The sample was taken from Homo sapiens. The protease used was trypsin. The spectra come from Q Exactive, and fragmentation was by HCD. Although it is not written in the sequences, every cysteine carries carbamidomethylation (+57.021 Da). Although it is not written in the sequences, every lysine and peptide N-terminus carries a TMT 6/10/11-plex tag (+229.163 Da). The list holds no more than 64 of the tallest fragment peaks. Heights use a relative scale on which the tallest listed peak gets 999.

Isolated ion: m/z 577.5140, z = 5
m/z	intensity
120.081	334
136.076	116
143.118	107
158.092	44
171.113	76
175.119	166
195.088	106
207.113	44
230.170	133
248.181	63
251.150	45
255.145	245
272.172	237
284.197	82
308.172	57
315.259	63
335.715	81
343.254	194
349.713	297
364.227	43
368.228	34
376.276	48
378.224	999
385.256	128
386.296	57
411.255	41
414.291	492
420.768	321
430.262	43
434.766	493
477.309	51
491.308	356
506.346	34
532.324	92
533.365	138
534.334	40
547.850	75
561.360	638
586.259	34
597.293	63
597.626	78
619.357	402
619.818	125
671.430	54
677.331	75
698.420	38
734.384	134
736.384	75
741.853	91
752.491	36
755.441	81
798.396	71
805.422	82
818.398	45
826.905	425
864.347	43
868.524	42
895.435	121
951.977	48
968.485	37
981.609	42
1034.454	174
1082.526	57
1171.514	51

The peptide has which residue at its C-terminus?
That is arginine (R).

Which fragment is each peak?
y1 (175.119) | y2 (272.172) | y3 (385.256) | y4 (532.324) | y5 (619.357) | y6 (734.384) | y7 (805.422) | y8 (968.485) | y9 (1082.526) | y10(2+) (619.818) | y11(2+) (677.331) | y12(2+) (741.853) | y13(2+) (798.396) | y14(2+) (826.905) | y15(2+) (895.435) | y15(3+) (597.293) | y16(2+) (951.977) | b1 (343.254) | b2 (414.291) | b3 (561.360) | b4 (698.420) | b4(2+) (349.713) | b5 (755.441) | b5(2+) (378.224) | b6 (868.524) | b6(2+) (434.766) | b7 (981.609) | b7(2+) (491.308) | b8(2+) (547.850) | b9(3+) (411.255) | b10(3+) (430.262) | y1-NH3 (158.092) | y2-NH3 (255.145) | y3-NH3 (368.228) | y14-NH3(2+) (818.398) | a1 (315.259) | a2 (386.296) | a3 (533.365) | int GI-CO (143.118) | int GI (171.113) | int HG (195.088) | int LH (251.150) | int GIL (284.197) | int HGI (308.172) | imm(F) (120.081) | imm(Y) (136.076) | tag ion (230.170) | y15(3+) iso1 (597.626)

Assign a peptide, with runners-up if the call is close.
LAFHGILLHGLEDRNYADSFLPR
Reliability: high, 99%
Lower-ranked matches: none

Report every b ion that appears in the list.
b1, b2, b3, b4, b5, b6, b7, b8, b9 and b10.

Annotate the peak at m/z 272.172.
That's y2 at m/z 272.172, in other words the last 2 residues (PR), charge 1+.

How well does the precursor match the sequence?
The deviation from the calculated m/z of 577.5152 is -2.0 ppm.

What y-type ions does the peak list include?
y1, y2, y3, y4, y5, y6, y7, y8, y9, y10, y11, y12, y13, y14, y15 and y16.